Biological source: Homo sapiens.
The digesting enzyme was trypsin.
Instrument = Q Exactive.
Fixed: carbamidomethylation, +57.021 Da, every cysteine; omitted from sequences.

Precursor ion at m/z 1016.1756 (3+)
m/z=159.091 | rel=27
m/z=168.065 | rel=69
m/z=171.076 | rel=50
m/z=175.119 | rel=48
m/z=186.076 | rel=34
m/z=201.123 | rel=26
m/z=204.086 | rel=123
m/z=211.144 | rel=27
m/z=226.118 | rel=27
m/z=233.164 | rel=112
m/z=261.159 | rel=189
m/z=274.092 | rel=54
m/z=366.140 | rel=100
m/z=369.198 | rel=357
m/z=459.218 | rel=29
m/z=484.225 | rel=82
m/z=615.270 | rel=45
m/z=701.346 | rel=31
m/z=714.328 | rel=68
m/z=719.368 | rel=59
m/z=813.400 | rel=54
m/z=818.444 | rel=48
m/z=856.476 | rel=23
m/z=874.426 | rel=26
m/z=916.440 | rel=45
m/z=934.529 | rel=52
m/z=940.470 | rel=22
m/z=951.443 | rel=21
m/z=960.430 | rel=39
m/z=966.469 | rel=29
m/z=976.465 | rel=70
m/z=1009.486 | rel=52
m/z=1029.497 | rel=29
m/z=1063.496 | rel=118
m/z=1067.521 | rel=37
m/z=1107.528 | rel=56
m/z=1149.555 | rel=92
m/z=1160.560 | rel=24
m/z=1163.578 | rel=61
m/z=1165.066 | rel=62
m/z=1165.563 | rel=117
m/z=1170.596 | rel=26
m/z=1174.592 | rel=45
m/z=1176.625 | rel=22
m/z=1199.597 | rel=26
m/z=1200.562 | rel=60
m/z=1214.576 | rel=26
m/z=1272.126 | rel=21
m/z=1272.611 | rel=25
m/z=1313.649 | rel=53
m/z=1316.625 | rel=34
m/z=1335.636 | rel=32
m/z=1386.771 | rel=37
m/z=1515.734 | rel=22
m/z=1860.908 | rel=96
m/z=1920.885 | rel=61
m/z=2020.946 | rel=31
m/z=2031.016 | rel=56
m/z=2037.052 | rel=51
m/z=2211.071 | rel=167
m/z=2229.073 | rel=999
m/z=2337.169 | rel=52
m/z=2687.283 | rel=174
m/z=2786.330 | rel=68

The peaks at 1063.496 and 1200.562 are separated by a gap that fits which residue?
That is a gap of 137.066, so it matches histidine (H) (residue mass 137.059).

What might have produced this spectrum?
* IFVGSSQVPIVFENTDLHSYVVMN(+0.98)HGR | 99%

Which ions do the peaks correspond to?
175.119 → y1
369.198 → y3
484.225 → y4
615.270 → y5
714.328 → y6
813.400 → y7
976.465 → y8
1063.496 → y9
1200.562 → y10
1313.649 → y11
960.430 → y16²⁺
2229.073 → y19
1272.126 → y22²⁺
2687.283 → y24
2786.330 → y25
261.159 → b2
719.368 → b7
818.444 → b8
951.443 → y16-H2O²⁺
2211.071 → y19-H2O
1335.636 → y24-NH3²⁺
233.164 → a2
211.144 → int(PI)

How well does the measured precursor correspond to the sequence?
theoretical_mz=1016.1746; error=+1.0 ppm.

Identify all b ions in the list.
b2, b7 and b8.

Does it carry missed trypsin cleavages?
Zero missed sites.

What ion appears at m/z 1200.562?
It is y10 at m/z 1200.562: the last 10 residues (HSYVVMNHGR), charge 1+.